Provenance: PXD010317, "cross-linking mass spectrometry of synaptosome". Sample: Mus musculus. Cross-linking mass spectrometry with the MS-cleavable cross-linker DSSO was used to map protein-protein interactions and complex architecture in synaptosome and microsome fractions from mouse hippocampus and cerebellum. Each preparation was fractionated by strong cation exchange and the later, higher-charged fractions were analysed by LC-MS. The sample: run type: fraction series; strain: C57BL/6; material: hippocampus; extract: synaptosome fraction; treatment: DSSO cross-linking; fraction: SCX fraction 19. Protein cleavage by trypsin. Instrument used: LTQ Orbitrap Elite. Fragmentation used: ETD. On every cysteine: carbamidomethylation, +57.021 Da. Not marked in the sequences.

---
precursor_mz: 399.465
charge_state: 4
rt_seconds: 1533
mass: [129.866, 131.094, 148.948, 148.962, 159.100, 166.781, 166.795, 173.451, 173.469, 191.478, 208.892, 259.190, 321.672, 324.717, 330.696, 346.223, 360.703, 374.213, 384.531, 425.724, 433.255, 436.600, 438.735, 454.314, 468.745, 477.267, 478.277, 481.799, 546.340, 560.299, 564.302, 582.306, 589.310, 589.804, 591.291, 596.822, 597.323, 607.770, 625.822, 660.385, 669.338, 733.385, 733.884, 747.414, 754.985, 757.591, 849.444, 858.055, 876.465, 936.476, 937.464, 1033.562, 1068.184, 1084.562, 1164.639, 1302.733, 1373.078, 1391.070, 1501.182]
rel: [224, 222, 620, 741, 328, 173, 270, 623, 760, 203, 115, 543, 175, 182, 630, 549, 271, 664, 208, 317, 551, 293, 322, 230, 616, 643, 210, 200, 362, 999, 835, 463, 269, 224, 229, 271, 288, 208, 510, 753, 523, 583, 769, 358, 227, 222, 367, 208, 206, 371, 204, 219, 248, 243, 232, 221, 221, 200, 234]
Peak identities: z1 = 131.094; z2 = 259.190; z6(2+) = 330.696; z3 = 346.223; c7(2+) = 360.703; z7(2+) = 374.213; z4 = 433.255; z8(2+) = 438.735; c9(2+) = 468.745; c5 = 477.267; z5 = 546.340; z10(2+) = 560.299; c6 = 564.302; c11(2+) = 582.306; c12(2+) = 625.822; z6 = 660.385; c13(2+) = 669.338; c14(2+) = 733.385; c14(2+) 13C = 733.884; z7 = 747.414; c8 = 849.444; z8 = 876.465; c9 = 936.476; z9+H = 1033.562
Top candidate: TLTSGSRESNISSKK 99%
Mods: none; Formula: C64H115N21O26; Monoisotopic mass: 1593.8322 Da; Protein match: BTB/POZ domain-containing protein KCTD16 (Kctd16, Q5DTY9)